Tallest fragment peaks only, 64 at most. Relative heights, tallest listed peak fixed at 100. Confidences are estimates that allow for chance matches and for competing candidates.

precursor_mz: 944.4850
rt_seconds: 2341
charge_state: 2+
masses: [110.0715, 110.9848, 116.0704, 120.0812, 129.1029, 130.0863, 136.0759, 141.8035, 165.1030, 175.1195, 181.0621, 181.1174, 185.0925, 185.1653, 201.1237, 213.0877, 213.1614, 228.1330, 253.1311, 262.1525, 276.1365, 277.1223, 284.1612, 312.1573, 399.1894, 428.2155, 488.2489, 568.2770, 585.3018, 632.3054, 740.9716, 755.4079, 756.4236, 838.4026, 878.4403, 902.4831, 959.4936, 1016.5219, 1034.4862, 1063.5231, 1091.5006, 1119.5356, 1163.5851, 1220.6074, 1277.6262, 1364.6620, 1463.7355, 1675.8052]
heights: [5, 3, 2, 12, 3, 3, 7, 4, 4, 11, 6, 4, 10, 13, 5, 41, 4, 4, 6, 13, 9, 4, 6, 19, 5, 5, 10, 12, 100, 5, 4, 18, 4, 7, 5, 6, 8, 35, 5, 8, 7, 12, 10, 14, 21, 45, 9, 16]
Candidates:
#1 LVPDVSGGFGGFGLPPESR (confidence 99%)
Modifications: none; Elemental formula: C86H130N22O26; Calculated monoisotopic mass: 1886.9527 Da; Explained intensity: 77%; Bond coverage: 14 of 18; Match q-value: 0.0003; Protein's organism: Drosophila melanogaster; Order not fixed by the main ion series: L1-V2, P3-D4, G13-L14, P16-E17
Fragment assignments: y5 585.3018 | y14 1364.6620 | internal-PD 213.0877 | y10 1016.5219 | y13 1277.6262 | internal-VPD 312.1573 | y7 755.4079 | y17 1675.8052 | y12 1220.6074 | y2 262.1525 | a2 185.1653 | imm(F) 120.0812 | y5-NH3 568.2770 | y1 175.1195 | internal-PD-CO 185.0925 | y4 488.2489 | y11 1163.5851 | y15 1463.7355 | y9 959.4936 | y17++ 838.4026 | y8 902.4831 | internal-PDVS 399.1894 | b2 213.1614

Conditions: The specimen is from Drosophila melanogaster. Sample details: strain: Schneider 2 (S2) cells; material: cultured cells; medium: Sf-900II serum-free medium. Enzyme used for proteolysis: trypsin.